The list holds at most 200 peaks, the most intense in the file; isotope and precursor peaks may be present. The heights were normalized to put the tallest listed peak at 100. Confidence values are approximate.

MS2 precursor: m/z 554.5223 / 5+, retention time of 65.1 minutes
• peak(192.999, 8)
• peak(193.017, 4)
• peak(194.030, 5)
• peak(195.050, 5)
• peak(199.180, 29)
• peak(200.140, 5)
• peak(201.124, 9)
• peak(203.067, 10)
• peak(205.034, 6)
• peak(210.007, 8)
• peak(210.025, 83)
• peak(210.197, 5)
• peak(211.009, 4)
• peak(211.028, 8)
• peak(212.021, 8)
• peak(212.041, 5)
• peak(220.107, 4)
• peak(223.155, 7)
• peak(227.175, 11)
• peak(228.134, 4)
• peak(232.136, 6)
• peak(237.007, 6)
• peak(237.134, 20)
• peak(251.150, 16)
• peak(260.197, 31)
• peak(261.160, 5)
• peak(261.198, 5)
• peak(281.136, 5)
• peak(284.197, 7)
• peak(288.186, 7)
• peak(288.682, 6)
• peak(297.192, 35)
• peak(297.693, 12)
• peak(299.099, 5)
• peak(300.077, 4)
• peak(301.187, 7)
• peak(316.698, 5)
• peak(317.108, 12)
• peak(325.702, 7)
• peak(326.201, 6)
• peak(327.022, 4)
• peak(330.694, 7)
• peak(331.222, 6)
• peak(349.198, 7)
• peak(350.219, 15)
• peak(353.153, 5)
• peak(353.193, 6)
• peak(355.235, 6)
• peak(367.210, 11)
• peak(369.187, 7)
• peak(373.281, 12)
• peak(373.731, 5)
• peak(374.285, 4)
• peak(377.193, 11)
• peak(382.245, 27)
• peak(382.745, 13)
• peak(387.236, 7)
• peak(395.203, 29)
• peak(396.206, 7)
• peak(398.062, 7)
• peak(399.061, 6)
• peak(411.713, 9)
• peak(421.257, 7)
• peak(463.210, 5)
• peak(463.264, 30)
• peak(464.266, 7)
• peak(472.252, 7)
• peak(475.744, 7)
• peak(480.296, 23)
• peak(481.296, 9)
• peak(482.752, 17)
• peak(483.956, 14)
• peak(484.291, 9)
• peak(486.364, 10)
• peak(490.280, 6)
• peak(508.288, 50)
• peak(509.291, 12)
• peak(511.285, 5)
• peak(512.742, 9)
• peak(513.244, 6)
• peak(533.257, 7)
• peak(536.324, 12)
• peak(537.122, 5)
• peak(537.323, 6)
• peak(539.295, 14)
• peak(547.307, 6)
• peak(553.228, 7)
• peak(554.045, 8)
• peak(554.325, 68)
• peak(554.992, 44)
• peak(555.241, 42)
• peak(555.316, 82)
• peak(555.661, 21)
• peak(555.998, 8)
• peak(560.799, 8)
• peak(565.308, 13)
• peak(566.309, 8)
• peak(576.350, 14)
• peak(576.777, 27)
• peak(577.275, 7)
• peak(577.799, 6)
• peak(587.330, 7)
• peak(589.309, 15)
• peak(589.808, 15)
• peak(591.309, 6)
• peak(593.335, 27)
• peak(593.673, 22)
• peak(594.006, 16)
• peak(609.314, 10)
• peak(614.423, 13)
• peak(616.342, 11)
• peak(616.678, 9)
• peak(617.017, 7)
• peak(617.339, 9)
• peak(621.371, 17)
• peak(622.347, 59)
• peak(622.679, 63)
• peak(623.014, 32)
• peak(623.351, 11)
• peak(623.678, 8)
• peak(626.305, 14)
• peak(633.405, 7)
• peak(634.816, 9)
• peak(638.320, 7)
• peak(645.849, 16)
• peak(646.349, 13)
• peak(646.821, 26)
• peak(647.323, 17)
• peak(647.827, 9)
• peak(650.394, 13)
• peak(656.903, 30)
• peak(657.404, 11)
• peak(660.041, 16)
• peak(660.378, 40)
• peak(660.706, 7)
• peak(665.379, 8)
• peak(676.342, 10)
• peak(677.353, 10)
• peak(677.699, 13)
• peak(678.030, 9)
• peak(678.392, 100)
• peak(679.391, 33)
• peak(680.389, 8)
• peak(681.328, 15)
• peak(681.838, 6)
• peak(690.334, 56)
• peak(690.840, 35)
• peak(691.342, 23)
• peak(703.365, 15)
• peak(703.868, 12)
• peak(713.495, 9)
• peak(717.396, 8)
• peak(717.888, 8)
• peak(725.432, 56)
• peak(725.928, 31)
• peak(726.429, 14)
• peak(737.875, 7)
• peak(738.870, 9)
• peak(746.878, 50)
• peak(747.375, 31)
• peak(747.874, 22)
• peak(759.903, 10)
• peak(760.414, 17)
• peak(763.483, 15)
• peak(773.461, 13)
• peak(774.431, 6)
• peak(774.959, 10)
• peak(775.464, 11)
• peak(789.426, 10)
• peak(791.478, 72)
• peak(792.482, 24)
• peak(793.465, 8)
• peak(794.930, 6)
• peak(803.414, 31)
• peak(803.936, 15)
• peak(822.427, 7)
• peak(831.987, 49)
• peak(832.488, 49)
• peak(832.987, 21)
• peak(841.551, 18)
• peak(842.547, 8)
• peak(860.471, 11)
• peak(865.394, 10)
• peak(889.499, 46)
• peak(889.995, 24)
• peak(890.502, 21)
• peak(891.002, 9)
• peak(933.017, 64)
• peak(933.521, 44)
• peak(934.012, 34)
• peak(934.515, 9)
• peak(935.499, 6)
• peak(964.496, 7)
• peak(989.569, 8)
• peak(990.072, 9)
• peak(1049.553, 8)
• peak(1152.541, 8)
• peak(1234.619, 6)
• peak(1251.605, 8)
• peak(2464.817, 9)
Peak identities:
m/z 260.197: y2
m/z 373.281: y3
m/z 486.364: y4
m/z 614.423: y5
m/z 713.495: y6
m/z 841.551: y7
m/z 656.903: y11 2+
m/z 725.432: y12 2+
m/z 483.956: y12 3+
m/z 774.959: y13 2+
m/z 831.987: y15 2+
m/z 889.499: y16 2+
m/z 593.335: y16 3+
m/z 933.017: y17 2+
m/z 622.347: y17 3+
m/z 660.041: y18 3+
m/z 395.203: b4
m/z 508.288: b5
m/z 621.371: b6
m/z 678.392: b7
m/z 791.478: b8
m/z 377.193: b4-H2O
m/z 490.280: b5-H2O
m/z 330.694: b7-H2O 2+
m/z 773.461: b8-H2O
m/z 387.236: b8-H2O 2+
m/z 367.210: a4
m/z 480.296: a5
m/z 650.394: a7
m/z 763.483: a8
m/z 199.180: internal LI-CO
m/z 200.140: internal QV-CO
m/z 201.124: internal TV
m/z 203.067: internal SD
m/z 223.155: internal HL-CO
m/z 227.175: internal LI
m/z 228.134: internal QV
m/z 237.134: internal VH
m/z 251.150: internal HL
m/z 284.197: internal LIG
m/z 317.108: internal SDGG
m/z 350.219: internal VHL
m/z 355.235: internal QLL
m/z 421.257: internal HLIG
m/z 472.252: internal SRLD
m/z 261.198: y2 isotope
m/z 374.285: y3 isotope
m/z 396.206: b4 isotope
m/z 481.296: a5 isotope
m/z 484.291: y12 3+ isotope
m/z 509.291: b5 isotope
m/z 593.673: y16 3+ isotope
m/z 594.006: y16 3+ 2nd isotope
m/z 622.679: y17 3+ isotope
m/z 623.014: y17 3+ 2nd isotope
m/z 623.351: y17 3+ 3rd isotope
m/z 657.404: y11 2+ isotope
m/z 679.391: b7 isotope
m/z 680.389: b7 2nd isotope
m/z 725.928: y12 2+ isotope
m/z 726.429: y12 2+ 2nd isotope
m/z 775.464: y13 2+ isotope
m/z 792.482: b8 isotope
m/z 832.488: y15 2+ isotope
m/z 832.987: y15 2+ 2nd isotope
m/z 842.547: y7 isotope
m/z 889.995: y16 2+ isotope
m/z 890.502: y16 2+ 2nd isotope
m/z 891.002: y16 2+ 3rd isotope
m/z 933.521: y17 2+ isotope
Peptide: GTVHLIGLLSDGGVHSRLDQVQLLLK
Certainty: confident
Lower-ranked matches: none found
Formula: C123H210N36O36; Monoisotopic mass: 2767.5708 Da; Share of listed intensity explained: 46%; Observed mass: 2767.575 Da; Order not shown by the fragments: G1-H4, S16-D19, L25-K26

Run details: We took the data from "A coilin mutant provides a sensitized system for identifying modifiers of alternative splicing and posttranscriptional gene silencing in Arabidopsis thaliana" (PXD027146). Sample from Arabidopsis thaliana. Conditions of this sample: strain: Col-0; material: seedlings; time: 2 weeks old. enzyme=trypsin. Data were collected with HCD fragmentation on Q Exactive.